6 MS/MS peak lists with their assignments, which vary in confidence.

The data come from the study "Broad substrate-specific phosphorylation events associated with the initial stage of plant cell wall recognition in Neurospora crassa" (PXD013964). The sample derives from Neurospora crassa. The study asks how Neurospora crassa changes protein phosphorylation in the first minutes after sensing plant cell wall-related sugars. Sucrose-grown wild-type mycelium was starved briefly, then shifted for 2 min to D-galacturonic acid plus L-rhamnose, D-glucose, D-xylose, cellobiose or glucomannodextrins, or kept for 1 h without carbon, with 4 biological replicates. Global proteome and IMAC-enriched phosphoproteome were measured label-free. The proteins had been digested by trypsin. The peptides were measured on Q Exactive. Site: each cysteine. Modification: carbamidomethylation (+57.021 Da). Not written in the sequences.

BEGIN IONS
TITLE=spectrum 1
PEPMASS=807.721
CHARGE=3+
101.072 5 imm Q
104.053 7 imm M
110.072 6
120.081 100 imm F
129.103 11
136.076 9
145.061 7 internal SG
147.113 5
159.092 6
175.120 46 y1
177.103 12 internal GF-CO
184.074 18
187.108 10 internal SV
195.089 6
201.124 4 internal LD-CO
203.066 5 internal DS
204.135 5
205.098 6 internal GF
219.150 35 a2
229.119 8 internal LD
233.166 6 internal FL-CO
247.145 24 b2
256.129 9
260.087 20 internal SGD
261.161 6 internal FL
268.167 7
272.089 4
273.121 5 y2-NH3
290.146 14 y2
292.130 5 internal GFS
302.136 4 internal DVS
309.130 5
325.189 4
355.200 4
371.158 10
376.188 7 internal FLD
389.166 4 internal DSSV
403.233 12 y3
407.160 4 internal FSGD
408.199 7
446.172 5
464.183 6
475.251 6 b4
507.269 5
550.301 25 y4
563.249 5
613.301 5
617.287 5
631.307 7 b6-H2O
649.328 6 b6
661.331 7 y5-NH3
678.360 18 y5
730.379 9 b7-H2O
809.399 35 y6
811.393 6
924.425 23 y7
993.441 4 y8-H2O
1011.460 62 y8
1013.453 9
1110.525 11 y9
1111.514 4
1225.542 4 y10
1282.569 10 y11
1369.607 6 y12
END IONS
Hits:
1. VFLDSSVVGFSGDVSDMQFLDR as its M+1 isotope, almost certain, 99%

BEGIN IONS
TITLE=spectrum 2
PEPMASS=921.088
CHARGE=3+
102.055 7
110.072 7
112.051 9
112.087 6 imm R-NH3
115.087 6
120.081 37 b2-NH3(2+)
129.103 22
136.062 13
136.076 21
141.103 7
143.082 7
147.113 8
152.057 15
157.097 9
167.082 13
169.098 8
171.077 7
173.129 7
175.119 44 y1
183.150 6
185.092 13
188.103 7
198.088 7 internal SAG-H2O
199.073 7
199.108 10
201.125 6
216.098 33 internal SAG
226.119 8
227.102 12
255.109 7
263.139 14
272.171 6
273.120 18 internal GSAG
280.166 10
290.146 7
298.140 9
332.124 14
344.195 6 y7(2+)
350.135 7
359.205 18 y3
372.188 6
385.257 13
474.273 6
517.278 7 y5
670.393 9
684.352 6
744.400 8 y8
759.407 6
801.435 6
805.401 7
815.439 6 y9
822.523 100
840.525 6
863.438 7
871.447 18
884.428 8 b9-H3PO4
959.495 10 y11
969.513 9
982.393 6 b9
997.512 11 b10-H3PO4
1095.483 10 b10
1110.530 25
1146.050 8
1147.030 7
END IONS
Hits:
1. RVS(ph)QDTSAGIPSLSSSM(ox)GSAGGLGTPSR as its M+2 isotope, less likely, 30%
2. RVSQDTS(ph)AGIPSLSSSM(ox)GSAGGLGTPSR as its M+2 isotope, less likely, 30%
3. RVSQDT(ph)SAGIPSLSSSM(ox)GSAGGLGTPSR as its M+2 isotope, less likely, 25%

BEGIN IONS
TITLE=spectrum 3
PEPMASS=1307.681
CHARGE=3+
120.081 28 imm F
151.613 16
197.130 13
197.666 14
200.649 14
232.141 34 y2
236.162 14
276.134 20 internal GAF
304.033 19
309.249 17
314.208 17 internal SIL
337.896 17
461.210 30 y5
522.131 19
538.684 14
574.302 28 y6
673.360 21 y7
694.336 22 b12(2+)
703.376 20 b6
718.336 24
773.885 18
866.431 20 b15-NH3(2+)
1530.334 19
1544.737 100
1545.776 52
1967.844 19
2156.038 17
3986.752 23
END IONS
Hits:
1. VTVFQQPHYSEAFITSILLSIPEGAEGAFLVIGGDGR as its M+2 isotope, about even, 60%

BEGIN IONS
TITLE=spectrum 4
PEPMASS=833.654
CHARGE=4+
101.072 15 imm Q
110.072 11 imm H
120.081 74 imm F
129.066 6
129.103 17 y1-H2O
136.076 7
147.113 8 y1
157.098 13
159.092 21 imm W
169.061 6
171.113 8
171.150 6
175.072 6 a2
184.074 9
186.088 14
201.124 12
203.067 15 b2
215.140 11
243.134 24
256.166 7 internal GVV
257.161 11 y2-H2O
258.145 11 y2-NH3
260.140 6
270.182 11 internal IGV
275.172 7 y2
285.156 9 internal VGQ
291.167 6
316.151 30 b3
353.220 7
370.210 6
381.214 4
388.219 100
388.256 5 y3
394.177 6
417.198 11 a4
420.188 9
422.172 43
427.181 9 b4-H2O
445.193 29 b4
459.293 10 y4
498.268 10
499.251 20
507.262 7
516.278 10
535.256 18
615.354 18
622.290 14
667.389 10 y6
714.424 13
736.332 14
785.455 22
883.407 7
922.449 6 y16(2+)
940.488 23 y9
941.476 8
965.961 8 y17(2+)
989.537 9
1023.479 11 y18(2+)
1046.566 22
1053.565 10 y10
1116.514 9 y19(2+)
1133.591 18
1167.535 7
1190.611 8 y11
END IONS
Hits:
1. SDLEIGVVGQTWDSTFEFEHLGTDHAALQK as its M+1 isotope, highly likely, 95%

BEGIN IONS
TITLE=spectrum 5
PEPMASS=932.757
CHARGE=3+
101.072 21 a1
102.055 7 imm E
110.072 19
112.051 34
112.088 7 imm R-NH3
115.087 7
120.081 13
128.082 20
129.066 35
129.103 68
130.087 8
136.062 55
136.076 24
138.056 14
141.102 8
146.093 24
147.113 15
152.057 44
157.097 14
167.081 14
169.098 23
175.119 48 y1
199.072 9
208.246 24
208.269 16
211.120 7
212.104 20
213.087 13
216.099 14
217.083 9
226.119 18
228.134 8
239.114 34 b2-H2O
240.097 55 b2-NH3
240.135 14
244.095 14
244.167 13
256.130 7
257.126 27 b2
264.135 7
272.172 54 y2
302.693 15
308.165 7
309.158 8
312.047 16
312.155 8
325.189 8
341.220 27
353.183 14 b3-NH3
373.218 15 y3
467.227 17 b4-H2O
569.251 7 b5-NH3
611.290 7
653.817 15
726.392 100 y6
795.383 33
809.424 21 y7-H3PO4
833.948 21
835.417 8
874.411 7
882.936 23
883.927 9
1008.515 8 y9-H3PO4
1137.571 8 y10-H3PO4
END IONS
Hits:
1. QQIDTEMETLNEKEAQT(ph)PQQTPR as its M+1 isotope, highly likely, 90%

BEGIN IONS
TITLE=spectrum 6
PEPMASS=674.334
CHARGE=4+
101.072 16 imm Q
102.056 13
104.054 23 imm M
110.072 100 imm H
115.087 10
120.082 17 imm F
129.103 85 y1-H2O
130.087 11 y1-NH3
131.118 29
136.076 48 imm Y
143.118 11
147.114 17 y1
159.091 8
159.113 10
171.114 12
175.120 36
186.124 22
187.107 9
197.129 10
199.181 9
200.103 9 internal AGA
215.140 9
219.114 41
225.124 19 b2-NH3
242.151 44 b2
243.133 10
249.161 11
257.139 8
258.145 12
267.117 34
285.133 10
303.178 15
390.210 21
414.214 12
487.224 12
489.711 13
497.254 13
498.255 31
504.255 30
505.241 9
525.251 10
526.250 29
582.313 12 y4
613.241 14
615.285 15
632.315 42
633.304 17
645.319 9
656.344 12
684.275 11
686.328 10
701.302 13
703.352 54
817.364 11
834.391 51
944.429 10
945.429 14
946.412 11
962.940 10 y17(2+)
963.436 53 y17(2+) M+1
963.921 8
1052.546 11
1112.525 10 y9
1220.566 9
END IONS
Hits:
1. IQLQTGKPTAGADHYNGMLDCFKK as its M+1 isotope, about even, 50%
2. IQLQTGKPTAGADHYN(deam)GMLDCFKK, less likely, 5%